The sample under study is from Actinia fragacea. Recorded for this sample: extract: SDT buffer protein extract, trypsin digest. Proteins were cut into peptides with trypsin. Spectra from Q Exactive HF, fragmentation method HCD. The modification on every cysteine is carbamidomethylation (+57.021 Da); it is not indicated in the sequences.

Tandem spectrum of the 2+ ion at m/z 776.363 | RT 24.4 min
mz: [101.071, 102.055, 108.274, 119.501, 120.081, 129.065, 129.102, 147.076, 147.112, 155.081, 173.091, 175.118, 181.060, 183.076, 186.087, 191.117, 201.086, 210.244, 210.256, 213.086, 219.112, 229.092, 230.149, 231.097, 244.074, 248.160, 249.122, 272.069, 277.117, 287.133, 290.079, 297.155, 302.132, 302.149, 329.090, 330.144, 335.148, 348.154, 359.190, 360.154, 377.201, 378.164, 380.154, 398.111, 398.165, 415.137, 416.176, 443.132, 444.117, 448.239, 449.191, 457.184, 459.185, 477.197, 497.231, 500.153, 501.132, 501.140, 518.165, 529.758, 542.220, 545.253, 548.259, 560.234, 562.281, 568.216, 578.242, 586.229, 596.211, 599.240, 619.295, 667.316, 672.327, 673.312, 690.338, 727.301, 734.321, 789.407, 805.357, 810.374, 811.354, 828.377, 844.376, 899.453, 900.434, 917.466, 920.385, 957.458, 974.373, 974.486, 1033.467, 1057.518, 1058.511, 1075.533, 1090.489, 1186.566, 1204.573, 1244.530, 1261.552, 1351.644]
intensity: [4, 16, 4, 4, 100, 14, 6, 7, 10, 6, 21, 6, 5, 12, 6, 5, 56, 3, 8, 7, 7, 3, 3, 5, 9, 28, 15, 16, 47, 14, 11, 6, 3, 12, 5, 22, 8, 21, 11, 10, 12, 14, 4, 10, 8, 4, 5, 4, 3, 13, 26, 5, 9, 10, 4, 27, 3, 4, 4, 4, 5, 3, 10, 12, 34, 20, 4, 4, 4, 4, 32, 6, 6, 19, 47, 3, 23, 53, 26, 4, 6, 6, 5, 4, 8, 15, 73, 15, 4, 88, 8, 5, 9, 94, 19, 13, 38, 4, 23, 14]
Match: EAFETGQVQNAETK (0.99)
Chemical formula: C65H102N18O26
Theoretical neutral mass: 1550.7213 Da
Explained intensity: 66%
Bond coverage: 12 of 13
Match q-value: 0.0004
Protein match: Uncharacterized protein LOC116287130 isoform X1 (LOC116287130, A0A6P8HAV6)
Position in protein: 158-171
Order taken from the database: E1-A2
Annotation:
147.112  y_1
248.160  y_2
377.201  y_3
448.239  y_4
562.281  y_5
690.338  y_6
789.407  y_7
917.466  y_8
974.486  y_9
1075.533  y_10
1204.573  y_11
1351.644  y_12
201.086  b_2
348.154  b_3
477.197  b_4
578.242  b_5
129.102  y_1-H2O
230.149  y_2-H2O
359.190  y_3-H2O
545.253  y_5-NH3
672.327  y_6-H2O
673.312  y_6-NH3
899.453  y_8-H2O
900.434  y_8-NH3
957.458  y_9-NH3
1057.518  y_10-H2O
1058.511  y_10-NH3
529.758  y_10-NH3++
1186.566  y_11-H2O
667.316  y_12-H2O++
183.076  b_2-H2O
330.144  b_3-H2O
459.185  b_4-H2O
560.234  b_5-H2O
844.376  b_8-H2O
102.055  a_1
173.091  a_2
186.087  int GQ
191.117  int AF-CO
213.086  int ET-H2O
219.112  int AF
231.097  int ET
249.122  int FE-CO
277.117  int FE
287.133  int TGQ
302.132  int AET
360.154  int FET-H2O
378.164  int FET
416.176  int ETGQ
101.071  Imm-Q
120.081  Imm-F
Another precursor seems to contribute: ECGNGIDADAVNCR [z=2] - y_1 175.118, b_2 290.079, y_2 335.148, y_3 449.191, b_5 518.165, y_4 548.259, y_5 619.295, y_6 734.321, y_7 805.357, y_8 920.385, y_9 1033.467, y_10 1090.489, y_12 1261.552